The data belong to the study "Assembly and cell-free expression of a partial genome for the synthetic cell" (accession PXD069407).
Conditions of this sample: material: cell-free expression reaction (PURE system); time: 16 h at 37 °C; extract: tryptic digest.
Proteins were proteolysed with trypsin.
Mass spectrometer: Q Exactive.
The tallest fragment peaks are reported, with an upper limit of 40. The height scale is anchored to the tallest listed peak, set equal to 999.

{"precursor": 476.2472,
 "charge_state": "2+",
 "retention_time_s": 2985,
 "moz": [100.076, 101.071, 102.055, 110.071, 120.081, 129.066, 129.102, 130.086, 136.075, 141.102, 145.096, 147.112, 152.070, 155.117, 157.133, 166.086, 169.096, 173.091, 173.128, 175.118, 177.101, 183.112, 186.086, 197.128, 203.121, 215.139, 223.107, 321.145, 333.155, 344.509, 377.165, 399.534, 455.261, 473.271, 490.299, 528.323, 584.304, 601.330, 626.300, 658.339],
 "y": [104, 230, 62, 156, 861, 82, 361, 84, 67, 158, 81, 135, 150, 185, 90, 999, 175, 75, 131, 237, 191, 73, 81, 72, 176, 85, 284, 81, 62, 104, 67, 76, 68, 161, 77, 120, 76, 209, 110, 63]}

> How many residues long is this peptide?
The peptide has 9 residues.

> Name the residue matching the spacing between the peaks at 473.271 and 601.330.
Observed 128.059, residue mass 128.059, matched to glutamine (Q).

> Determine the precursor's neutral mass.
By the relation M = (m/z − 1.00728) × 2, M is 950.480 Da.

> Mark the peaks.
166.086 y1, 223.107 y2, 473.271 b5, 601.330 b6, 333.155 y3-H2O, 169.096 b2-NH3, 455.261 b5-H2O, 584.304 b6-NH3, 186.086 int(QG), 101.071 Q immonium, 120.081 F immonium

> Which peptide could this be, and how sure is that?
KGSSLQQGF (99%)